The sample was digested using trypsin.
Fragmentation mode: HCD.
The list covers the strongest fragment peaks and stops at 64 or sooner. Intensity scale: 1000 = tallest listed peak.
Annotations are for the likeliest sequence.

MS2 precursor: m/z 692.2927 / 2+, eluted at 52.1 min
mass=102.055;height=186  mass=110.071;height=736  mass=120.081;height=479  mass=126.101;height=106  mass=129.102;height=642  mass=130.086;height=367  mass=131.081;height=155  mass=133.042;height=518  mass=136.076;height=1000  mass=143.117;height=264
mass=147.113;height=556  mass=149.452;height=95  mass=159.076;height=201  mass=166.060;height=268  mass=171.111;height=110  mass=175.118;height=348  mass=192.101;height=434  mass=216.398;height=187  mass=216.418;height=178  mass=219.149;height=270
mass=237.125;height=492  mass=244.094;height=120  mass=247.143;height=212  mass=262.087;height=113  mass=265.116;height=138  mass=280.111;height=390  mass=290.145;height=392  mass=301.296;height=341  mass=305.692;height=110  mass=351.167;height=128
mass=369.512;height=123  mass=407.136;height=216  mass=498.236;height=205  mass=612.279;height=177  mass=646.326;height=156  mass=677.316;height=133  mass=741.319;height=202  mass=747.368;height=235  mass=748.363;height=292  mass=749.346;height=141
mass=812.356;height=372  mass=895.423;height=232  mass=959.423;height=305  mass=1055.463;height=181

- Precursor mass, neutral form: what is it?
  Using (m/z − 1.00728) × 2, the mass is 1382.571 Da.

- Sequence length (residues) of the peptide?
  The peptide is 11 residues long.

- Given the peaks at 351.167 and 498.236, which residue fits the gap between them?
  The match is phenylalanine (F): gap 147.069, residue mass 147.068.

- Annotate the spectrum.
  136.076 -> imm. Y, 129.102 -> y1-H2O+, 147.113 -> y1+, 133.042 -> imm. C(cam), 237.125 -> a2+, 120.081 -> imm. F, 812.356 -> y7+, 130.086 -> y1-NH3+, 959.423 -> y8+, 748.363 -> y7-CH4SO+, 895.423 -> y8-CH4SO+, 407.136 -> b3-H2O+, 498.236 -> y4+, 741.319 -> y6+, 102.055 -> imm. E, 612.279 -> y5+, 265.116 -> b2+, 677.316 -> y6-CH4SO+, 351.167 -> y3+

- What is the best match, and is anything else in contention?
  YTC[Carbamidomethyl]FAENFM[Oxidation]GK (90%)

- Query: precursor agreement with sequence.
  The m/z should be 692.2890 in theory, so the error is +5.3 ppm.